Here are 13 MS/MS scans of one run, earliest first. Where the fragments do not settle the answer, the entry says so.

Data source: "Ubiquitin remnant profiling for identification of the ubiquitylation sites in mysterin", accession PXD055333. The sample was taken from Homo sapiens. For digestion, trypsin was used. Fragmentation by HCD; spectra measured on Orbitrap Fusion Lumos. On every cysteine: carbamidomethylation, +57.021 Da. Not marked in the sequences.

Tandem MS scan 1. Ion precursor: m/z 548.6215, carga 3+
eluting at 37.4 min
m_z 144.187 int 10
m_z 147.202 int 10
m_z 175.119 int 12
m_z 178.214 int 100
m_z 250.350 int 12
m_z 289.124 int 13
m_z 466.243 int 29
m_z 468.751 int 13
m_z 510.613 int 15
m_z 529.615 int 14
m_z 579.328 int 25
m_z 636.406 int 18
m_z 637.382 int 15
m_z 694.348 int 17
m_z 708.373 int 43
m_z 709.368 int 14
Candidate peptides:
- AKHEEVK[GG]ELYQR 0.80
- AK[GG]HEEVKELYQR 0.05
Protein's organism: Homo sapiens
Peak assignments (top candidate): {"y5": 708.37, "b4": 466.24, "y4": 579.33, "b7++": 468.75, "y1": 175.12}

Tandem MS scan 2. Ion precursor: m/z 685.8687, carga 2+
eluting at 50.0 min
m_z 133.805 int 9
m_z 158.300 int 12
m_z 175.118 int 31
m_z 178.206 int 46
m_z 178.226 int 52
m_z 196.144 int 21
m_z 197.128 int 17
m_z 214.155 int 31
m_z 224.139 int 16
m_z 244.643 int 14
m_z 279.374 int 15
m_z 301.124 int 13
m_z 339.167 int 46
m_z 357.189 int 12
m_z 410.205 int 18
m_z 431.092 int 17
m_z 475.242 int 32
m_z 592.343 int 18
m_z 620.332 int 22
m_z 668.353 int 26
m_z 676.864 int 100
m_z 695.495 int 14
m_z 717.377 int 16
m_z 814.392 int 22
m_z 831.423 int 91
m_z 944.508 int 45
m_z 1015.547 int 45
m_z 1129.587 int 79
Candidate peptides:
- QLNALNK[GG]NWR 0.99
Explained intensity: 66%
Protein's organism: Homo sapiens
Peak assignments: {"parent-H2O++": 676.86, "y5": 831.42, "y8": 1129.59, "b3-NH3": 339.17, "y6": 944.51, "y7": 1015.55, "y3": 475.24, "y1": 175.12, "a2": 214.16, "y5-NH3": 814.39, "b4-NH3": 410.21, "b2-H2O": 224.14, "y4": 717.38, "internal NK[GG]": 357.19}

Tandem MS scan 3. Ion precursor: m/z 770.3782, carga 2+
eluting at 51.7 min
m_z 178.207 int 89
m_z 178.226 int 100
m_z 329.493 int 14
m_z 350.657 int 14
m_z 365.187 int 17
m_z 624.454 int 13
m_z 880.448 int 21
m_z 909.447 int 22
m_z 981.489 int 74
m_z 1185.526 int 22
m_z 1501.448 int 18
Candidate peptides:
- MANK[GG]TSDSLLSMK 0.90
Explained intensity: 28%
Protein's organism: Homo sapiens
Peak assignments: {"y9": 981.49, "y8": 880.45, "y3": 365.19}

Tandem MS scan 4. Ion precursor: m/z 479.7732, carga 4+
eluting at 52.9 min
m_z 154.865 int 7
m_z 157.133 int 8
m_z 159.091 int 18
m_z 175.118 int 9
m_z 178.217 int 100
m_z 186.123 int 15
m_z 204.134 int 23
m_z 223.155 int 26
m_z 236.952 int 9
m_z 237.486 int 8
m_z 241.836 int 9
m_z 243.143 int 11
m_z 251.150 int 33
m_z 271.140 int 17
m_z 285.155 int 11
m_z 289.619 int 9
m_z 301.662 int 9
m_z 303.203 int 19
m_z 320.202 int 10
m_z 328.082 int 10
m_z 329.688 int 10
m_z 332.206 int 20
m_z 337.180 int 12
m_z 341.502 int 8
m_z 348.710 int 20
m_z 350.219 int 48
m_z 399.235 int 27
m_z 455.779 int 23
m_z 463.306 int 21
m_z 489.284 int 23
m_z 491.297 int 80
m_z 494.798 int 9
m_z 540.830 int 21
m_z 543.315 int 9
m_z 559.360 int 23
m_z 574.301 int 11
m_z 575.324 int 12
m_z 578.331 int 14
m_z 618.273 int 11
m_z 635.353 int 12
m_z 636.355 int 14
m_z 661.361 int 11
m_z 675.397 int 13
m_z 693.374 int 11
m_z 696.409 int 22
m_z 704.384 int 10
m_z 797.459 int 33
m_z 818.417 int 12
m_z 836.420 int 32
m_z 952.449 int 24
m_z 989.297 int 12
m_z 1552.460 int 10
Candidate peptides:
- HIVIDGSNVAITHGLK[GG]K 0.85
- HIVIDGSNVAITHGLKK[GG] 0.15
Explained intensity: 50%
Protein's organism: Homo sapiens
Peak assignments (top candidate): {"y8++": 491.30, "b3": 350.22, "y6": 797.46, "b2": 251.15, "b8": 836.42, "y6++": 399.24, "a2": 223.16, "y4": 559.36, "y7++": 455.78, "y5": 696.41, "b4": 463.31, "y9++": 540.83, "y5++": 348.71, "b3-H2O": 332.21, "b5": 578.33, "b8-H2O": 818.42, "b6": 635.35, "y12-NH3++": 661.36, "internal NVA": 285.16}

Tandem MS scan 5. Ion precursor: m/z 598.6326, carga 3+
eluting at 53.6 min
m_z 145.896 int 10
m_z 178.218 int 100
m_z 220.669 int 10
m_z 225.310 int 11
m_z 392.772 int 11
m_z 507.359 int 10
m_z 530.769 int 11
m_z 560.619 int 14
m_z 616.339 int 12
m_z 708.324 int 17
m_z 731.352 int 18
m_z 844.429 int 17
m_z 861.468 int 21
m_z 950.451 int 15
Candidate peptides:
- RCVDSLLK[GG]MCGNVK 0.60
Peak assignments: {"b6": 731.35, "b7": 844.43, "y6": 708.32, "y7": 950.45}

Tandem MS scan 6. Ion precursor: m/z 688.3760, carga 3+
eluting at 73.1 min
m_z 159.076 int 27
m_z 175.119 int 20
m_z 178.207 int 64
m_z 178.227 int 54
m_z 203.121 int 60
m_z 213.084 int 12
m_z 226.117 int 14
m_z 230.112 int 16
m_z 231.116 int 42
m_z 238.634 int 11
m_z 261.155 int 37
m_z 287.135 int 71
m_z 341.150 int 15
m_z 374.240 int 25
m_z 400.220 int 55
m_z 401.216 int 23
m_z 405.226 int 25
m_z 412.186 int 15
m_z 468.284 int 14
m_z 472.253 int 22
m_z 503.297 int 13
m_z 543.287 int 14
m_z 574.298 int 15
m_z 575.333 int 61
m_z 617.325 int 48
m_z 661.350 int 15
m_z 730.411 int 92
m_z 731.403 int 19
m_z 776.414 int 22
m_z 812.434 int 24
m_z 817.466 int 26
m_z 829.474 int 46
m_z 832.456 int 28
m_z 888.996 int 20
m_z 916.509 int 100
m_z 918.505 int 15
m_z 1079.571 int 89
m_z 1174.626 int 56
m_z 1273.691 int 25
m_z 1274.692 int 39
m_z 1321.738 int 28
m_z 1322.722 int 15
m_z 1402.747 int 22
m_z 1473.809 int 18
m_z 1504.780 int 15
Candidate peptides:
- SAQLIASAK[GG]YSVINEINK 0.99
Explained intensity: 48%
Protein's organism: Homo sapiens
Peak assignments: {"y8": 916.51, "y6": 730.41, "y9": 1079.57, "b3": 287.14, "b4": 400.22, "y5": 617.33, "y7": 829.47, "y2": 261.16, "y14++": 832.46, "b2": 159.08, "y3": 374.24, "internal SAK[GG]": 401.22, "internal ASAK[GG]": 472.25, "y15++": 889.00, "internal ASA": 230.11, "y10++": 661.35}

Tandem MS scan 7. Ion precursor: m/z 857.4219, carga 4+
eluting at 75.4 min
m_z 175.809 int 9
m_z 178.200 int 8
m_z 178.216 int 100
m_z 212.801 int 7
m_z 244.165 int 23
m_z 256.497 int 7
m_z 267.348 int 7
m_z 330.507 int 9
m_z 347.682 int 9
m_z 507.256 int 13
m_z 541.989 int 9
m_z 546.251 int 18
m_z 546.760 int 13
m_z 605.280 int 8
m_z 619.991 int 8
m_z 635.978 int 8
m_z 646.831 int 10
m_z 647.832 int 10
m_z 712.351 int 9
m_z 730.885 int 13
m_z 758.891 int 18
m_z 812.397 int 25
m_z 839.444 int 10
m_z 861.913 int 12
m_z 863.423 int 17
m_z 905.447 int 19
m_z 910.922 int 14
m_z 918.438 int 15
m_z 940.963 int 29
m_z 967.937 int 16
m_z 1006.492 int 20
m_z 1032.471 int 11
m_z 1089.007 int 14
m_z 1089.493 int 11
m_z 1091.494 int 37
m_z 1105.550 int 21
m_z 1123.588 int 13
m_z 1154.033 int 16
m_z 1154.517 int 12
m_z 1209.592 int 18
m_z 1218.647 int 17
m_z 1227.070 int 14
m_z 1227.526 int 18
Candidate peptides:
- TSEPLHNVQVLNQMITSK[GG]SNPGNNMACISK 0.90
Explained intensity: 22%
Protein's organism: Homo sapiens
Peak assignments: {"y10": 1091.49, "b10": 1105.55, "b9": 1006.49, "y10++": 546.25, "b11": 1218.65, "y16++": 918.44, "y4": 507.26, "b13++": 730.89}

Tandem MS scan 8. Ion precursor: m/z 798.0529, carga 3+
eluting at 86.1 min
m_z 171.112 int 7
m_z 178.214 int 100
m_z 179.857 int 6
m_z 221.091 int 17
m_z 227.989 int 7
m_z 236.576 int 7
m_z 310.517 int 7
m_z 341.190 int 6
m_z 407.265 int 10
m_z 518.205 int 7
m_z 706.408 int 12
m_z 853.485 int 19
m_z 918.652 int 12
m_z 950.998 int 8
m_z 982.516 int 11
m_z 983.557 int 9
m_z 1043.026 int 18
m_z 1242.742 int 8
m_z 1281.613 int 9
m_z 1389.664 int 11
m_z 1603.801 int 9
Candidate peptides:
- YGSPGNVSK[GG]EYNEFAEVFLK 0.90
Explained intensity: 29%
Protein's organism: Homo sapiens
Peak assignments: {"y7": 853.49, "y17++": 1043.03, "b2": 221.09, "y6": 706.41, "y8": 982.52, "y3": 407.27}

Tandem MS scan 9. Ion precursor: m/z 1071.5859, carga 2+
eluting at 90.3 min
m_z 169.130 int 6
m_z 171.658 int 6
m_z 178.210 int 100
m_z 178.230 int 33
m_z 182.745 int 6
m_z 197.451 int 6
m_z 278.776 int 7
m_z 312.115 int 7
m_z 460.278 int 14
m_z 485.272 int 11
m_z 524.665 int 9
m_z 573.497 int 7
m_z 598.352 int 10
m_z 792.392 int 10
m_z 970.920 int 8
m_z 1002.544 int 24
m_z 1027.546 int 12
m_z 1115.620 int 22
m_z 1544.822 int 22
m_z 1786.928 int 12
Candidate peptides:
- K[GG]LELSDNIISGGLEVLAEK 0.90
Explained intensity: 38%
Protein's organism: Homo sapiens
Peak assignments: {"y10": 1002.54, "y15": 1544.82, "y11": 1115.62, "y4": 460.28, "y17": 1786.93, "b8": 1027.55, "b3": 485.27, "b4": 598.35}

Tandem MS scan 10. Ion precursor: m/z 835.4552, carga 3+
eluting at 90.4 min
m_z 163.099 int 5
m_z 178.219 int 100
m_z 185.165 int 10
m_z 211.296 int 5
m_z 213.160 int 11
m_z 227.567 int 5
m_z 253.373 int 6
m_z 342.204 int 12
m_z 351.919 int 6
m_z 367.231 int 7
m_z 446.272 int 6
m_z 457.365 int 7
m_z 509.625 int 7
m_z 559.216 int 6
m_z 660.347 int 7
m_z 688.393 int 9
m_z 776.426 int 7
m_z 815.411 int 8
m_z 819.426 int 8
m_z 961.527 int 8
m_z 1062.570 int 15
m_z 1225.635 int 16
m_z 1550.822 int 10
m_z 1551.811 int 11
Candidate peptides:
- VIELGLLESPDIYTSSVLEK[GG]GK 0.90
Explained intensity: 36%
Protein's organism: Homo sapiens
Peak assignments: {"y10": 1225.64, "y9": 1062.57, "b3": 342.20, "b2": 213.16, "y13": 1550.82, "a2": 185.17, "y5": 688.39, "y8": 961.53, "y14++": 819.43, "y3": 446.27}

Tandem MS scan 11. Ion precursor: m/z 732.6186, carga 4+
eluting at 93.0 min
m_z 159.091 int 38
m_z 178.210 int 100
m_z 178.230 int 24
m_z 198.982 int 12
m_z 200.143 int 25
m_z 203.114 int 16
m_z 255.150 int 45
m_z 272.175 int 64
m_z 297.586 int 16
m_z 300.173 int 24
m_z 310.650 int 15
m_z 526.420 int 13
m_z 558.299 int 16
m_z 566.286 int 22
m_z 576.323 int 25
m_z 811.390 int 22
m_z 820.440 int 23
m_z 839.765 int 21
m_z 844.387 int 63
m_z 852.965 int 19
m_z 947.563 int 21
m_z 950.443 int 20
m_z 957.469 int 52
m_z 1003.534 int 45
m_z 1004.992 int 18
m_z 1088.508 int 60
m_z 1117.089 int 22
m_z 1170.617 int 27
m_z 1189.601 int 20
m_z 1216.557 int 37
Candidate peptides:
- WLSYTLGVHVNQAK[GG]QMLYDYVER 0.90
Explained intensity: 41%
Protein's organism: Homo sapiens
Peak assignments: {"a2": 272.18, "y6": 844.39, "y8": 1088.51, "y7": 957.47, "imm. W": 159.09, "y9": 1216.56, "b2": 300.17, "y4": 566.29, "y19++": 1189.60}

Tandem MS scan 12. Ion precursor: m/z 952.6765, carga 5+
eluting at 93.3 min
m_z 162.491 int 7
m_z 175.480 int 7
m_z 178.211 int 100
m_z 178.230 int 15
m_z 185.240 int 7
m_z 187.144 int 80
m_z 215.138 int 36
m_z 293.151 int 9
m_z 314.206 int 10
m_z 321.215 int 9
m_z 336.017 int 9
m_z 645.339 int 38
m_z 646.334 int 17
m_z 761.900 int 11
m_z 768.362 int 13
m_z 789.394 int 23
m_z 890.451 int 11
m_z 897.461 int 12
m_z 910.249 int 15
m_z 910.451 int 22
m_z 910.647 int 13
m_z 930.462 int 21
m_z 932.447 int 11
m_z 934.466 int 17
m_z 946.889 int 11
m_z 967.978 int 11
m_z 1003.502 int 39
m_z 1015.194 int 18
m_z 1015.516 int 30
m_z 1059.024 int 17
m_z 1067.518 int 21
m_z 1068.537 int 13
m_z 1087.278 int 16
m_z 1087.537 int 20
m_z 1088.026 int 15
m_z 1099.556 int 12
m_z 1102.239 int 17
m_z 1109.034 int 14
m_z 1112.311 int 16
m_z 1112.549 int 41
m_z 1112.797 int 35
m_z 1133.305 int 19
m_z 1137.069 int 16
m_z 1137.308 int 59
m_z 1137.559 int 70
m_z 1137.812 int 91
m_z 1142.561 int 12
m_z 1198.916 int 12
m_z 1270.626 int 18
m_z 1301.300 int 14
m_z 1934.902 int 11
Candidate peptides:
- TIVTNEYMK[GG]DDFFIKIETWHKPDLGTLENVHGLDPNTWK 0.40
- TIVTNEYMKDDFFIK[GG]IETWHKPDLGTLENVHGLDPNTWK 0.10
- TIVTNEYMKDDFFIKIETWHK[GG]PDLGTLENVHGLDPNTWK 0.10
Peak assignments (top candidate): {"a2": 187.14, "y18++": 1003.50, "y5": 645.34, "b2": 215.14, "y9": 1067.52, "y8": 930.46, "y22-H2O++": 1270.63, "y19-NH3++": 1059.02, "y16++": 897.46, "b3": 314.21}

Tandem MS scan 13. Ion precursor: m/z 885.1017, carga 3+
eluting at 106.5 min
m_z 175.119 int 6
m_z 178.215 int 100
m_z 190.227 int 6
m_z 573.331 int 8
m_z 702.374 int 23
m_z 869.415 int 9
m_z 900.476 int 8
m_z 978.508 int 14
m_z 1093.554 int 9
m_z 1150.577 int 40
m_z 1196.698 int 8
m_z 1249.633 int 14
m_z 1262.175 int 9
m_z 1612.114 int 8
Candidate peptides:
- APNDFK[GG]LQDFNVGDYIEAVLDR 0.90
Explained intensity: 44%
Protein's organism: Homo sapiens
Peak assignments: {"y10": 1150.58, "y6": 702.37, "y11": 1249.63, "y8": 978.51, "y9": 1093.55, "y5": 573.33, "y1": 175.12}